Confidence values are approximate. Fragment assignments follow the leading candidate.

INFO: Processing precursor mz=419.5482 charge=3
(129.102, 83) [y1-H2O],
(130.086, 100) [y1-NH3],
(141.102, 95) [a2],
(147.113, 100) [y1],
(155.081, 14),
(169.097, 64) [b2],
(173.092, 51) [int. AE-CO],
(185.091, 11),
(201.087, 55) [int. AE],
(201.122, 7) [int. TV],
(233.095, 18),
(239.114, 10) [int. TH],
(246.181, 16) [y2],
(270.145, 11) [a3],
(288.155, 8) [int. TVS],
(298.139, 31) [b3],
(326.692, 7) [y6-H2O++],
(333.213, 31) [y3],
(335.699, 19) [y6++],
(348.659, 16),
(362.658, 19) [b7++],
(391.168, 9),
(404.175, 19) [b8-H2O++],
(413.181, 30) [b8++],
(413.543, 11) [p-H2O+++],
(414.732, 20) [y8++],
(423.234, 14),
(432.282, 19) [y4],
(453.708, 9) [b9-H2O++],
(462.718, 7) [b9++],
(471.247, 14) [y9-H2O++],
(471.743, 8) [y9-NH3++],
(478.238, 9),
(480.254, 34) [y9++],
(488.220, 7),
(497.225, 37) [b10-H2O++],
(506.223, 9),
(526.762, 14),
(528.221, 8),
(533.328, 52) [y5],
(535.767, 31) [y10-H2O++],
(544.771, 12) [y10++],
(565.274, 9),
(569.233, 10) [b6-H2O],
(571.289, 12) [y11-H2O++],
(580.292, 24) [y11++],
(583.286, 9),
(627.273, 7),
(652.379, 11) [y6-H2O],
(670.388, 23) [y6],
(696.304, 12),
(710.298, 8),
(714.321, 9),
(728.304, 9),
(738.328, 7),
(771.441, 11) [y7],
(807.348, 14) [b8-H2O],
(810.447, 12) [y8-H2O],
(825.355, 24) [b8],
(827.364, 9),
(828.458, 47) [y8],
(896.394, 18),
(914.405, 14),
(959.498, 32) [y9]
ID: PAEMGTHTVSVK - confident, 99%
Modified residues: none
Calculated mass: 1255.6231 Da
Protein's organism: Homo sapiens
Precursor neutral mass: 1255.623 Da
Cleavage: one end was not made by the enzyme
Stretches of unproven order: none

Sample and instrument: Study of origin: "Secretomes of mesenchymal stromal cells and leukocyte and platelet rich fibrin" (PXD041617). The sample material stems from Homo sapiens. Experimental condition: material: L-PRF conditioned medium; extract: conditioned medium, 3 kDa ultrafiltration. Proteolysis was carried out with trypsin. Instrument used: LTQ Orbitrap Elite. Fragmentation used: HCD.